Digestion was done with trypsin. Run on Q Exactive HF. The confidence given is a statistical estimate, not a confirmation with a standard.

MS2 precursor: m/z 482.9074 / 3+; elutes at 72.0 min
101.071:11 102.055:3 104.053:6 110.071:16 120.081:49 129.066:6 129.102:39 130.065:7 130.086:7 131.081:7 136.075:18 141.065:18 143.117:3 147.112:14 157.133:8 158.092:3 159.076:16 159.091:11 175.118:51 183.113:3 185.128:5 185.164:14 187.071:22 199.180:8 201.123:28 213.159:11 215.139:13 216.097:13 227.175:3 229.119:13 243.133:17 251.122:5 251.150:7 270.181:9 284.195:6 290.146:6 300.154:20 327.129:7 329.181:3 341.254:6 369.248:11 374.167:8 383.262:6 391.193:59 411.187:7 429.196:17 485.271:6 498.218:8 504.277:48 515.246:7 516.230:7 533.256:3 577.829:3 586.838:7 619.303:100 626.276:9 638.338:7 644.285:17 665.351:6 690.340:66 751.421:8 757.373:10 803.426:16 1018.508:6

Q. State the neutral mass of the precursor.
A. 1445.700 Da, i.e. (m/z − 1.00728) × 3.

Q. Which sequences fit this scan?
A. ADLESQLADITDR, 99%

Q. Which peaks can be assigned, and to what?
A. [(101.071, "immonium Q"), (102.055, "immonium E"), (157.133, "int(LA-CO)"), (158.092, "y1-NH3"), (159.076, "a2"), (175.118, "y1"), (185.128, "int(LA)"), (187.071, "b2"), (201.123, "int(DL-CO)"), (215.139, "int(IT)"), (216.097, "int(SQ)"), (229.119, "int(DL)"), (243.133, "int(LE)"), (290.146, "y2"), (300.154, "b3"), (329.181, "int(SQL)"), (374.167, "y3-NH3"), (391.193, "y3"), (411.187, "b4-H2O"), (429.196, "b4"), (498.218, "b5-H2O"), (504.277, "y4"), (516.230, "b5"), (619.303, "y5"), (626.276, "b6-H2O"), (644.285, "b6"), (690.340, "y6"), (757.373, "b7"), (803.426, "y7"), (1018.508, "y9")]

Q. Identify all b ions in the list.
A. b2, b3, b4, b5, b6 and b7.